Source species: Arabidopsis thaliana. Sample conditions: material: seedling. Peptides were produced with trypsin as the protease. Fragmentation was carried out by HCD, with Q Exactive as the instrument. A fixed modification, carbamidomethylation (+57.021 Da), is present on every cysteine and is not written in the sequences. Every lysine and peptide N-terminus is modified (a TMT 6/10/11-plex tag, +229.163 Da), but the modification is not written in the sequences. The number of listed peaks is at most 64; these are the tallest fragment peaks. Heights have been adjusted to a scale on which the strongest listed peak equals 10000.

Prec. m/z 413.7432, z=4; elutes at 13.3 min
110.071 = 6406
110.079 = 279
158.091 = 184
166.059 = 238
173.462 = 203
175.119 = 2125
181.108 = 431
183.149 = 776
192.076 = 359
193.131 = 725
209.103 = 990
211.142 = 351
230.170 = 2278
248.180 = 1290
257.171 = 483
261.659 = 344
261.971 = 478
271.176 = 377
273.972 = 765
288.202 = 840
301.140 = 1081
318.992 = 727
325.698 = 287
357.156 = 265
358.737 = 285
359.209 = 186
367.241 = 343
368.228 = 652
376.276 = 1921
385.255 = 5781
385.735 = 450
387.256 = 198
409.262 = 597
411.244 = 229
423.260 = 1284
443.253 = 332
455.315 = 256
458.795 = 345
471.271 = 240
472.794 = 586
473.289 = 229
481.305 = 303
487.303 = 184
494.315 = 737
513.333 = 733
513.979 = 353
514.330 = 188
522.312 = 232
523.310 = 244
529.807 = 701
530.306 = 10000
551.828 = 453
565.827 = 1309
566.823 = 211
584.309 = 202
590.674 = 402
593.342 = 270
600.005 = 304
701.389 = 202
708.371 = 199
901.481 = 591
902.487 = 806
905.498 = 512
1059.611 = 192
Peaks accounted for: y1 175.119, y2 288.202, y3 385.255, y3++ 193.131, y4 522.312, y4++ 261.659, y5 593.342, y6 708.371, b1 359.209, b2++ 358.737, b3++ 423.260, b4++ 472.794, b5 1059.611, b5++ 530.306, b6++ 565.827, y1-NH3 158.091, y2-NH3 271.176, y3-H2O 367.241, y3-NH3 368.228, AH-CO internal 181.108, PI-CO internal 183.149, AH internal 209.103, PI internal 211.142, KE internal 487.303, immonium H 110.071, intact tag 230.170
Match: EKEVDAHPIR - 70%; alternatively EKEVDAHPLR - 30%
These differ only by I and L, which have the same mass.
Observed mass: 1650.944 Da